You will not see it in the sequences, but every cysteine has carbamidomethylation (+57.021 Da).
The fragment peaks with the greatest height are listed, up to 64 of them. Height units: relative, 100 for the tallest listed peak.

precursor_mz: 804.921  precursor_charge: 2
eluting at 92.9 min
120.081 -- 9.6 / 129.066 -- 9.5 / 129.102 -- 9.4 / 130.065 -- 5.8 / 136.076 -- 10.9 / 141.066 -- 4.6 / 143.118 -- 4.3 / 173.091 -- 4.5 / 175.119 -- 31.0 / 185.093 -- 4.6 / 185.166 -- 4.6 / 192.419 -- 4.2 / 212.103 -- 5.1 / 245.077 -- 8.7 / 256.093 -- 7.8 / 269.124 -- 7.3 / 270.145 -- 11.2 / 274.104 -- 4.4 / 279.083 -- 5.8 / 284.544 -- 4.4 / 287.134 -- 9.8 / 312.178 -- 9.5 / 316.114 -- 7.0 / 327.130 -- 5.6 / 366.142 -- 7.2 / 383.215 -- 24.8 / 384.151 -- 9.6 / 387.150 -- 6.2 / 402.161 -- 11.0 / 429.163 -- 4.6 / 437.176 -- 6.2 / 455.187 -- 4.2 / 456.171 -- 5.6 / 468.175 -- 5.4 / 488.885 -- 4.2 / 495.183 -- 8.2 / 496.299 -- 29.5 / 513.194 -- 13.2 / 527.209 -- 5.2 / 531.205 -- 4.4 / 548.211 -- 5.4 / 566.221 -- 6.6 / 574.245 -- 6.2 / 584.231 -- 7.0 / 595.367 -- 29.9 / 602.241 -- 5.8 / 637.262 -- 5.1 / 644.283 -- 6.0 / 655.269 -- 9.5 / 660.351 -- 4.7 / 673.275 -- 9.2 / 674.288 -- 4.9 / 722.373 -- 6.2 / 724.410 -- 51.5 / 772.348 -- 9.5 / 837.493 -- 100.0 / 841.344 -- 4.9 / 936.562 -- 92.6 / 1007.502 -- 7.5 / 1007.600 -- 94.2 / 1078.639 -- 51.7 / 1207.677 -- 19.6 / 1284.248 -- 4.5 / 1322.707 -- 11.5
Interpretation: GAGTDEAAVIEVLAHR
Probability correct: 0.99
Formula: C68H113N21O24 | Share of listed intensity explained: 77% | Bond coverage: 13 of 15 | Organism: Dicentrarchus labrax | Observed mass: 1607.827 Da
Identified fragments: y1 at 175.119 | y2 at 312.178 | y3 at 383.215 | y4 at 496.299 | y5 at 595.367 | y6 at 724.410 | y7 at 837.493 | y8 at 936.562 | y9 at 1007.600 | y10 at 1078.639 | y11 at 1207.677 | y12 at 1322.707 | b2 at 129.066 | b4 at 287.134 | b5 at 402.161 | b6 at 531.205 | b7 at 602.241 | b8 at 673.275 | b9 at 772.348 | b4-H2O at 269.124 | b5-H2O at 384.151 | b6-H2O at 513.194 | b7-H2O at 584.231 | b8-H2O at 655.269 | a7 at 574.245 | int(DE) at 245.077 | int(GTD-H2O) at 256.093 | int(GTD) at 274.104 | int(DEA) at 316.114 | int(DEAA) at 387.150

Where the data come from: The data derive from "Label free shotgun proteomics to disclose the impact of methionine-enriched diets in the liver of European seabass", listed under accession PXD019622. Sample from Dicentrarchus labrax. Sample conditions: material: liver; time: 85 days of feeding. Proteolysis: trypsin. Tandem mass spectra were obtained on Q Exactive.